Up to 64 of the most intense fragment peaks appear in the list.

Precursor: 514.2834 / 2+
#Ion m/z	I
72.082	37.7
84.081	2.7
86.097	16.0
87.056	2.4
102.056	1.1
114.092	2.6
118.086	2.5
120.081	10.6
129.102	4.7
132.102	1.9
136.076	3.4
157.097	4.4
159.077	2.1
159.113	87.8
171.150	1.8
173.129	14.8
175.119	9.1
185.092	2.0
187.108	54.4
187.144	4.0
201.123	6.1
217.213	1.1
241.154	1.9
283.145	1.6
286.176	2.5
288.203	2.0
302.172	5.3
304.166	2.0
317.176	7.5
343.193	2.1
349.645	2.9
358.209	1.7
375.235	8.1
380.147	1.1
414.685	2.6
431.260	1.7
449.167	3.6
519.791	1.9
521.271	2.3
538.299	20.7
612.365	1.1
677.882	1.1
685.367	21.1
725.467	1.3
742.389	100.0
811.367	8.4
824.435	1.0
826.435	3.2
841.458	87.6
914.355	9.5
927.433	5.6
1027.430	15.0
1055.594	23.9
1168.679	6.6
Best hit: SVVGFYSLR
Probability correct: 0.99
Alternative assignments: none in contention
Modified residues: none
Molecular formula: C48H74N12O13
Precursor error: +2.3 ppm
Matched intensity: 79%
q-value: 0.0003
Protein match: Limb region 1 protein homolog (LMBR1, Q8WVP7)
Species: Homo sapiens
Neutral mass: 1026.552 Da
Fragment ions: 175.119 (y1), 288.203 (y2), 375.235 (y3), 538.299 (y4), 685.367 (y5), 742.389 (y6), 841.458 (y7), 187.108 (b2), 286.176 (b3), 358.209 (y3-17), 521.271 (y4-17), 824.435 (y7-17), 159.113 (a2), 129.102 (VG-28 internal), 157.097 (VG internal), 173.129 (SL-28 internal), 201.123 (SL internal), 304.166 (VGF internal), 72.082 (V immonium), 86.097 (L/I immonium), 120.081 (F immonium), 136.076 (Y immonium)

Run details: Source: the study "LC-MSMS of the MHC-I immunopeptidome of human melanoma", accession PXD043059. The material is from Homo sapiens. Conditions of this sample: extract: MHC class I immunoprecipitated peptides. No digest: the peptides were measured without adding a protease. Instrument | orbitrap.